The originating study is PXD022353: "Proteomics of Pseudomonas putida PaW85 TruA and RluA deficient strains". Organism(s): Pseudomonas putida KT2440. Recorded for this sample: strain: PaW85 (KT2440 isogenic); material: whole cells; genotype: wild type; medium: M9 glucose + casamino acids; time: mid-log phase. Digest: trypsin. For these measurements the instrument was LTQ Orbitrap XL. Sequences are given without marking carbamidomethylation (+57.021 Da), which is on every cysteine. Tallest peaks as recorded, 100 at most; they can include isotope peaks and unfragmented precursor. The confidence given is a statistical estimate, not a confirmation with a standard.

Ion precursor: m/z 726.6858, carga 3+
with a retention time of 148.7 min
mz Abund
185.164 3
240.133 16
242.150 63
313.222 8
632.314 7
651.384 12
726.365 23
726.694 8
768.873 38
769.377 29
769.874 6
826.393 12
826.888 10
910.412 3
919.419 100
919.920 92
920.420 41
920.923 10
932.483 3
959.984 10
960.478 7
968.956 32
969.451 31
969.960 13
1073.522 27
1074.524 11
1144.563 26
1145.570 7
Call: AGLVGEDGPTHAGSYDLSYLR [probable]
Mods: none; Theoretical neutral mass: 2177.0389 Da; Share of listed intensity explained: 88%; Backbone bonds with an ion: 7 of 20; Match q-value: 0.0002; Protein: 1-deoxy-D-xylulose-5-phosphate synthase (dxs, Q88QG7); Position in protein: 428-448; Neutral mass: 2177.036 Da
Marked peaks: 242.150: b3; 632.314: y11-18^2; 651.384: y5; 768.873: y14^2; 769.377: y14^2 isotope; 769.874: y14^2 2nd isotope; 826.393: y15^2; 826.888: y15^2 isotope; 910.412: y17-18^2; 919.419: y17^2; 919.920: y17^2 isotope; 920.420: y17^2 2nd isotope; 920.923: y17^2 3rd isotope; 968.956: y18^2; 969.451: y18^2 isotope; 969.960: y18^2 2nd isotope; 1073.522: y9; 1074.524: y9 isotope; 1144.563: y10; 1145.570: y10 isotope